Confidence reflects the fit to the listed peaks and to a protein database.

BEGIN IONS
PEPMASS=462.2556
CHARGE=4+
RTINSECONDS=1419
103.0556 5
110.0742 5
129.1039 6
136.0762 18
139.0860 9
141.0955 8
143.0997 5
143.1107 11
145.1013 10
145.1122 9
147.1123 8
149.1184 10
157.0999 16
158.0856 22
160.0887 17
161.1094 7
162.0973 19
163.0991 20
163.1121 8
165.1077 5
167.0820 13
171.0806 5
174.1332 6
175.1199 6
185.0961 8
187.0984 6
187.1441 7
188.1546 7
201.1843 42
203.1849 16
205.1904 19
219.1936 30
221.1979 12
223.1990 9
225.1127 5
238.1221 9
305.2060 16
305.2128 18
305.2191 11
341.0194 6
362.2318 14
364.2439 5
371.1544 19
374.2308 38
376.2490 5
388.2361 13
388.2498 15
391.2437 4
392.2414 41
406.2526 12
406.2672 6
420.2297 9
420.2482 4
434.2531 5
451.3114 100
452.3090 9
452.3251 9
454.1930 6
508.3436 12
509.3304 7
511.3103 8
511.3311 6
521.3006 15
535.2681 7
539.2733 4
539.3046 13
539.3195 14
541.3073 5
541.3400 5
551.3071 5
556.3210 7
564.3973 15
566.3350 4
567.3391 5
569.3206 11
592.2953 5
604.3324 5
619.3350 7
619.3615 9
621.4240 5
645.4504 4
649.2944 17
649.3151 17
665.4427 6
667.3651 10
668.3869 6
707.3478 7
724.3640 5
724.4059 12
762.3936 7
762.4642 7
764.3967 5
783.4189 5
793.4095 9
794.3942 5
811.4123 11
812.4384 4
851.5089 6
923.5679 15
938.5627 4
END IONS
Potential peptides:
1. [iTRAQ8plex]-SFQGSPSADTLK[iTRAQ8plex] 0.99
PTMs: an iTRAQ 8-plex tag on the N-terminus and an iTRAQ 8-plex tag on K12
Formula: C67[13C]14H132N20[15N]2O26
Matched intensity: 28%
Bond coverage: 10 of 11
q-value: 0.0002
Species: Felis catus
Order not shown by the fragments: A8-D9
Annotation:
cleaved tag: 305.21
a1: 364.24
PSAD internal: 371.15
b1: 392.24
y1: 451.31
a2: 511.31
b2-H2O: 521.30
b2: 539.32
y2: 564.40
y3: 665.44
b3: 667.37
b4-NH3: 707.35
b4: 724.41
y4-H2O: 762.46
a5: 783.42
b5-H2O: 793.41
b5-NH3: 794.39
b5: 811.41
y5: 851.51
y6: 938.56

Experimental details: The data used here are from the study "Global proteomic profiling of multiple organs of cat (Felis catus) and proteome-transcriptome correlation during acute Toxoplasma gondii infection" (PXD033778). This sample is of Felis catus origin. Conditions of this sample: time: 7 days post-infection. Enzyme used for proteolysis: trypsin. The data come from TripleTOF 5600.